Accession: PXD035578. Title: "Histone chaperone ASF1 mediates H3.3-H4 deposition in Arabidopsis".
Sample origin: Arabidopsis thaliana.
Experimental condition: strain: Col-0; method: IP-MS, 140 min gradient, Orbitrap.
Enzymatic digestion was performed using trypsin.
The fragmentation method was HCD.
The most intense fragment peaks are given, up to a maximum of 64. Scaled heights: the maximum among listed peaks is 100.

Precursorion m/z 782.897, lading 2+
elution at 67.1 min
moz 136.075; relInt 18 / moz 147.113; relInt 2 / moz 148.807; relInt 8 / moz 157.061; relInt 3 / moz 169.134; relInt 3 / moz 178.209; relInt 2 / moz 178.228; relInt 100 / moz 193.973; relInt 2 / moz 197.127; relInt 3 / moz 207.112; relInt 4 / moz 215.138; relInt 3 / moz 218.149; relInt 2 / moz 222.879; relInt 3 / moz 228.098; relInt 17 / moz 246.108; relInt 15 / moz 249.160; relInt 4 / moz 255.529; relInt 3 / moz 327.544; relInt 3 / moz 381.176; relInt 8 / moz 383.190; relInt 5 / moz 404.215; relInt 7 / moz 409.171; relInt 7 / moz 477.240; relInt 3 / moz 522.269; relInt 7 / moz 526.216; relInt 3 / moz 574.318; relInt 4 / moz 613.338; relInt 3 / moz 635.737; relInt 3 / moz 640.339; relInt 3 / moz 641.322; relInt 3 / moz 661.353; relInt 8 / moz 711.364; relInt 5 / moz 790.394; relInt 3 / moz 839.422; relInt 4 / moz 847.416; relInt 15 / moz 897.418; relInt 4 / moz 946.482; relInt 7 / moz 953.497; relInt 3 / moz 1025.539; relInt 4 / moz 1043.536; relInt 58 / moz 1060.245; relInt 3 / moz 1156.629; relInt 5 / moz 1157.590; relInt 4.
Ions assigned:
147.113 → y1 +K
404.215 → y4 +AGE
574.318 → y6 +GL
661.353 → y7 +S
790.394 → y8 +E
847.416 → y9 +G
946.482 → y10 +V
1043.536 → y11 +P
522.269 → y11++
1156.629 → y12 +L
246.108 → b3 +SSA
409.171 → b4 +Y
157.061 → b2-H2O
228.098 → b3-H2O
381.176 → a4
169.134 → int PV-CO
197.127 → int PV
383.190 → int PVGE
136.075 → imm(Y)
Top candidate: SSAYLPVGESGLAGEK (prob. 99%)
Formula: C68H109N17O25
Monoisotopic mass: 1563.7781 Da
Matched intensity: 53%
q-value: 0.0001
Precursor neutral mass: 1563.779 Da